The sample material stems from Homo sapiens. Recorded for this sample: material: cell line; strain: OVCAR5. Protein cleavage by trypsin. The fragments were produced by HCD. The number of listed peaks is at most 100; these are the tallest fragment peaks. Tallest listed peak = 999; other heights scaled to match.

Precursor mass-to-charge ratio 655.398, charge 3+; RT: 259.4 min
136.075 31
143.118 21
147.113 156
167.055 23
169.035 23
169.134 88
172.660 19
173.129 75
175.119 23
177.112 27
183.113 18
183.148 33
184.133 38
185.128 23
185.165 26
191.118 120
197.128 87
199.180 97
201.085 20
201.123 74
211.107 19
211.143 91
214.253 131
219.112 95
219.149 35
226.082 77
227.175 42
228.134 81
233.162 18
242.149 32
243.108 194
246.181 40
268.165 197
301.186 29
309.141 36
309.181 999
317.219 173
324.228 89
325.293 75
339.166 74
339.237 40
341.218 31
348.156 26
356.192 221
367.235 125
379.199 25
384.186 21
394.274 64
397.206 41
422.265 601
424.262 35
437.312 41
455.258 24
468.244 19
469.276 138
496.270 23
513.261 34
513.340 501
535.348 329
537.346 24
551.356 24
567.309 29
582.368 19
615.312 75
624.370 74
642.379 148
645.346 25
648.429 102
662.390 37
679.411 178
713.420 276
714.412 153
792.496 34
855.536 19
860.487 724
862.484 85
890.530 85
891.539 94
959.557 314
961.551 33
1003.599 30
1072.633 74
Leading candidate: LVPLLLN[+0.9840]QLVFAEPVAVK - more likely than not, 65%; alternatively LVPLLLNQ[+0.9840]LVFAEPVAVK - less likely, 30%
The site of the modification is ambiguous.
From protein: Protein-associating with the carboxyl-terminal domain of ezrin (SCYL3, Q8IZE3)
Protein's organism: Homo sapiens
Neutral mass: 1963.172 Da
Assignments for the leading candidate: 860.487 y(8), 513.340 y(5), 959.557 y(9), 713.420 y(7), 268.165 internal PVA, 317.219 y(3), 147.113 y(1), 642.379 y(6), 367.235 internal PVAV, 324.228 internal PLL, 624.370 y(6)-H2O, 1072.633 y(10), 437.312 internal PLLL, 397.206 internal AEPV, 246.181 y(2), 341.218 internal QLV, 348.156 internal FAE, 185.165 a(2)